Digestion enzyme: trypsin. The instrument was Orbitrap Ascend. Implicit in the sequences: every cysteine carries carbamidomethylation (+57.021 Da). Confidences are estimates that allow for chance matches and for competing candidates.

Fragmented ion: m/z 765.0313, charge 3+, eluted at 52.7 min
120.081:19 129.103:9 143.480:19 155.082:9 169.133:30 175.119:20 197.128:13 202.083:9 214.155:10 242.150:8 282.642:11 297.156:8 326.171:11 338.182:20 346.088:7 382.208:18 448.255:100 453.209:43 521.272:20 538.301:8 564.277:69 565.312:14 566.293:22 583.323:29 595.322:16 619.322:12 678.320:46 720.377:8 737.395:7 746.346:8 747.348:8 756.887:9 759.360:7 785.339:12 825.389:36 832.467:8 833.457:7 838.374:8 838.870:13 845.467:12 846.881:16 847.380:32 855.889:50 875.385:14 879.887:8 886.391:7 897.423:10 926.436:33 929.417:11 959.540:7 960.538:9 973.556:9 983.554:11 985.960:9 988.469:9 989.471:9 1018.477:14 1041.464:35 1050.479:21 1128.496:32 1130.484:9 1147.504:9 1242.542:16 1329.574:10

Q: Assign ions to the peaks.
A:
- 564.277: y4
- 855.889: y15^2
- 678.320: y5
- 453.209: b5-NH3
- 825.389: y6
- 1041.464: y8
- 926.436: y7
- 847.380: y15-NH3^2
- 1128.496: y9
- 583.323: b6
- 566.293: b6-NH3
- 175.119: y1
- 338.182: y2
- 120.081: immonium F
- 382.208: int NGLP
- 846.881: y15-H2O^2
- 1242.542: y10
- 565.312: b6-H2O
- 282.642: y4^2
- 1329.574: y11
- 214.155: a2
- 155.082: int PG
- 202.083: int NS
- 242.150: b2
- 832.467: b9-H2O
- 833.457: b9-NH3
- 737.395: b8
- 759.360: parent-NH3^3

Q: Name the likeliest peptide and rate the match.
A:
  QLGNGLPGLNSNSDTFNPEYR [0.99]